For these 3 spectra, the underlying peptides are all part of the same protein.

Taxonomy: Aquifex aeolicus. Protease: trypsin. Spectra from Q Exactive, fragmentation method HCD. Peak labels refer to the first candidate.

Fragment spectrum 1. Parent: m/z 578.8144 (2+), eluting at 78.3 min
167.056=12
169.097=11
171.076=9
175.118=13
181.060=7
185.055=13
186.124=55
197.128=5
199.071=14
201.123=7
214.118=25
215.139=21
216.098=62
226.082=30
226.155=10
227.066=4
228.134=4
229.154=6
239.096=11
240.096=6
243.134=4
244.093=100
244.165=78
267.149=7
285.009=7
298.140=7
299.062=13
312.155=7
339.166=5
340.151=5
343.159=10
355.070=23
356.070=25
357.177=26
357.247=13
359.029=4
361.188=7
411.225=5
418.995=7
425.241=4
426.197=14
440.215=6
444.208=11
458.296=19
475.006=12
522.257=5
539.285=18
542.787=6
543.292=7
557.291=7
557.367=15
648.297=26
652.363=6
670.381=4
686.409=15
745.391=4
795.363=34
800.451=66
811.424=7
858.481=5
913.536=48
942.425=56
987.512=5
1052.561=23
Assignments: 244.165 [y2+ +PK] | 357.247 [y3+ +L] | 458.296 [y4+ +T] | 557.367 [y5+ +V] | 686.409 [y6+ +E] | 800.451 [y7+ +N] | 913.536 [y8+ +I] | 244.093 [b2+ +NE] | 357.177 [b3+ +I] | 226.155 [y2-H2O+] | 226.082 [b2-H2O+] | 227.066 [b2-NH3+] | 339.166 [b3-H2O+] | 340.151 [b3-NH3+] | 216.098 [a2+] | 197.128 [int. TL-H2O] | 201.123 [int. VT] | 215.139 [int. TL] | 228.134 [int. IN] | 243.134 [int. EI] | 343.159 [int. NEV] | 444.208 [int. NEVT]
Interpretation: NEINEVTLPK (prob. 99%)
Likely co-fragmented peptide: NVFFGSEAER, charge 2, m/z 578.28; its peaks: 175.118 [y1+] | 214.118 [b2+] | 361.188 [b3+] | 648.297 [y6+] | 795.363 [y7+] | 942.425 [y8+]

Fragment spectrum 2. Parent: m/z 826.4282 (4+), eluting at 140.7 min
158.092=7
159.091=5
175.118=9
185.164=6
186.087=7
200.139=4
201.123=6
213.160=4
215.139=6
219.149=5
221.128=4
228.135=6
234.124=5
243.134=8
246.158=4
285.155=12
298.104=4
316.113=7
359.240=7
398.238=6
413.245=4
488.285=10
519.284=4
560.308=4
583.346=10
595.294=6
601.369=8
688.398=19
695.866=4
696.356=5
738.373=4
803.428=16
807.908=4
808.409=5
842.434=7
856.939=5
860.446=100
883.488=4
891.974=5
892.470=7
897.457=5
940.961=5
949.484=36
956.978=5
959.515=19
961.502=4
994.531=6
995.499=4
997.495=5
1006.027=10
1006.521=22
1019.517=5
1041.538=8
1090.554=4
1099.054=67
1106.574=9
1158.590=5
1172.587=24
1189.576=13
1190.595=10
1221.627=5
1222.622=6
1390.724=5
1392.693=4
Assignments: 175.118 [y1+ +R] | 246.158 [y2+ +A] | 359.240 [y3+ +L] | 488.285 [y4+ +E] | 601.369 [y5+ +L] | 688.398 [y6+ +S] | 803.428 [y7+ +D] | 860.446 [y8+ +G] | 959.515 [y9+ +V] | 1106.574 [y10+ +F] | 1221.627 [y11+ +D] | 186.087 [b2+ +NA] | 285.155 [b3+ +V] | 398.238 [b4+ +I] | 891.974 [b15++] | 949.484 [b16++ +D] | 1006.027 [b17++ +I] | 1041.538 [b18++ +A] | 1099.054 [b19++ +D] | 1172.587 [b20++ +F] | 583.346 [y5-H2O+] | 842.434 [y8-H2O+] | 940.961 [b16-NH3++] | 997.495 [b17-NH3++] | 1090.554 [b19-NH3++] | 158.092 [a2+] | 185.164 [int. VI-CO] | 200.139 [int. VQ-CO] | 201.123 [int. SL] | 213.160 [int. VI] | 215.139 [int. LE-CO] | 228.135 [int. VQ] | 243.134 [int. LE] | 892.470 [b15++ iso1] | 1006.521 [b17++ iso1] | 1222.622 [y11+ iso1]
Interpretation: NAVILAHYYQRPEVQDIADFVGDSLELAR (prob. 99%)

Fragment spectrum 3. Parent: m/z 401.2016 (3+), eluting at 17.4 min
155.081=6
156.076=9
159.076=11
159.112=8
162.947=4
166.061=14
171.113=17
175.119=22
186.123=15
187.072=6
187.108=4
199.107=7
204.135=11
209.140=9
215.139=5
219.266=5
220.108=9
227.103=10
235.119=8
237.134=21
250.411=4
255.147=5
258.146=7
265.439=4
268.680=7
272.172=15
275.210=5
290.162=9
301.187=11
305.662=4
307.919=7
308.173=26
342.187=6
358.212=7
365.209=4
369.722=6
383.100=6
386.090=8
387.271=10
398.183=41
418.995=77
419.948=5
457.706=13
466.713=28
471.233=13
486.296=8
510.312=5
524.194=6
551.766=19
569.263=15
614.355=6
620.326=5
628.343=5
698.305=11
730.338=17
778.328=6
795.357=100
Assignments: 175.119 [y1+ +R] | 272.172 [y2+ +P] | 569.263 [y4+ +C(cam)H] | 698.305 [y5+ +E] | 795.357 [y6+ +P] | 398.183 [y6++] | 466.713 [y7++ +H] | 551.766 [y9++ +AV] | 171.113 [b2+ +VA] | 255.147 [y2-NH3+] | 778.328 [y6-NH3+] | 457.706 [y7-H2O++] | 308.173 [int. AVH] | 524.194 [int. HPEC(cam)]
Interpretation: VAVHPEC(cam)HPR (prob. 99%)

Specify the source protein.
Quinolinate synthase (nadA, O67730).

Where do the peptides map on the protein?
NAVILAHYYQRPEVQDIADFVGDSLELAR (32-60), VAVHPECHPR (209-218), NEINEVTLPK (296-305).

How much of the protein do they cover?
Of the 322 residues in the protein, the peptides cover 49, or 15%.